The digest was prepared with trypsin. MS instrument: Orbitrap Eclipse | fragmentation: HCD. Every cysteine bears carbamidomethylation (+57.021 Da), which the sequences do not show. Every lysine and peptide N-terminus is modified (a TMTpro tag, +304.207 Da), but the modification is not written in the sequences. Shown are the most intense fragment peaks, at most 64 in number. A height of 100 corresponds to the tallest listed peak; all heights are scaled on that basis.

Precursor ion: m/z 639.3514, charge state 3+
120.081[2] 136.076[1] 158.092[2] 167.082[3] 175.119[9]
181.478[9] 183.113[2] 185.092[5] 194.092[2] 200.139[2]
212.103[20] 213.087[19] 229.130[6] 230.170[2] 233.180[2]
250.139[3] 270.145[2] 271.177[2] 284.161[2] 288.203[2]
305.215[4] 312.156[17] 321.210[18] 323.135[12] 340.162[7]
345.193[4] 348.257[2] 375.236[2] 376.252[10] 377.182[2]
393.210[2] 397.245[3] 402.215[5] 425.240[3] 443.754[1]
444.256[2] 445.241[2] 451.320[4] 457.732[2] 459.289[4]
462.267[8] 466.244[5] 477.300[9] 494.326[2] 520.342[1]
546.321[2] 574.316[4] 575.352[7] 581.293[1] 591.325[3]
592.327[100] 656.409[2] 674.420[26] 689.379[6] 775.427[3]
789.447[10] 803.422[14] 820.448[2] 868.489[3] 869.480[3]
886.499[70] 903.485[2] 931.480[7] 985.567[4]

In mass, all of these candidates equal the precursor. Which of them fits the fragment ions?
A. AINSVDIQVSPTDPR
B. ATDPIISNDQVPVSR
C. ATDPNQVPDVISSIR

Selected: C, ATDPNQVPDVISSIR. In terms of matched b and y ions, the counts are 2 for A, 6 for B and 16 for C.

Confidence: 99%
Peak labels: 158.092 (y1-NH3), 175.119 (y1), 185.092 (int. DP-CO), 212.103 (int. PN), 213.087 (int. DP), 271.177 (y2-NH3), 288.203 (y2), 305.215 (cleaved tag), 312.156 (int. VPD), 340.162 (int. PNQ), 348.257 (a1), 375.236 (y3), 376.252 (b1), 425.240 (int. PDVI), 443.754 (y8 2+), 444.256 (y4-H2O), 445.241 (y4-NH3), 459.289 (b2-H2O), 462.267 (y4), 477.300 (b2), 574.316 (b3-H2O), 575.352 (y5), 592.327 (b3), 656.409 (y6-H2O), 674.420 (y6), 689.379 (b4), 775.427 (a5), 789.447 (y7), 803.422 (b5), 868.489 (y8-H2O), 869.480 (y8-NH3), 886.499 (y8), 903.485 (a6), 931.480 (b6), 985.567 (y9)